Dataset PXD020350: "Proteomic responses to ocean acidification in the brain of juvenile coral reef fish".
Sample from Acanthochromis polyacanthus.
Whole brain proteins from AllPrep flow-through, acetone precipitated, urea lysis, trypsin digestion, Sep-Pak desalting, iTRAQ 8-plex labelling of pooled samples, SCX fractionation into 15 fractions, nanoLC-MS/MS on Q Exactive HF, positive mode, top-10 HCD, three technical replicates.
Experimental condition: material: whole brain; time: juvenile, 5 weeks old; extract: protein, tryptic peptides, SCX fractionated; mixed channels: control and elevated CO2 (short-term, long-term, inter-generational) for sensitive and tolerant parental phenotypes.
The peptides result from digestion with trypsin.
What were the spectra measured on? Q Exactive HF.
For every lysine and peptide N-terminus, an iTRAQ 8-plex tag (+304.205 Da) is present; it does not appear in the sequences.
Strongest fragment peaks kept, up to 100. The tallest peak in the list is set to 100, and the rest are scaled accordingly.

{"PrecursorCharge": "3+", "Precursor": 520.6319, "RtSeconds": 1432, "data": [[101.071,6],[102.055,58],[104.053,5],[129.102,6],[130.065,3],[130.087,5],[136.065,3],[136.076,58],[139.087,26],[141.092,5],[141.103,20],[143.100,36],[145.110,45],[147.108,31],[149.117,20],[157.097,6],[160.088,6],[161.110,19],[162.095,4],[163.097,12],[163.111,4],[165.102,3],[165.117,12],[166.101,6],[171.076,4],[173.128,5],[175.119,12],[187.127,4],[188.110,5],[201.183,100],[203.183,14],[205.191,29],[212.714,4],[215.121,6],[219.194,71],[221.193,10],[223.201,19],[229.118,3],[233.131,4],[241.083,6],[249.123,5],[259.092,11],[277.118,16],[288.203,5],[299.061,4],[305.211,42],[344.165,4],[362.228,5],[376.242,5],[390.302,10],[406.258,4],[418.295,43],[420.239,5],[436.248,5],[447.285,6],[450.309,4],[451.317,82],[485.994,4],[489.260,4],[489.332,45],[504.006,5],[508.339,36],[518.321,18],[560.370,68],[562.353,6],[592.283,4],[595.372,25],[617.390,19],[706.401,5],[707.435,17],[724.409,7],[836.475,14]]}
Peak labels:
- 451.32: y1
- 508.34: y2
- 595.37: y3
- 724.41: y4
- 418.30: b1
- 489.33: b2
- 560.37: b3
- 707.44: b4
- 836.48: b5
- 706.40: y4-H2O
- 390.30: a1
- 102.06: immonium E
- 305.21: cleaved tag
What it could be:
  IAAFEESGK 99%
Modifications: only the fixed ones
Theoretical neutral mass: 1558.8816 Da
Precursor error: -5.0 ppm
Explained intensity: 37%
Cleavages seen: 8 of 8
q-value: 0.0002
Species: Acanthochromis polyacanthus
Observed mass: 1558.874 Da
Order not fixed by the main ion series: none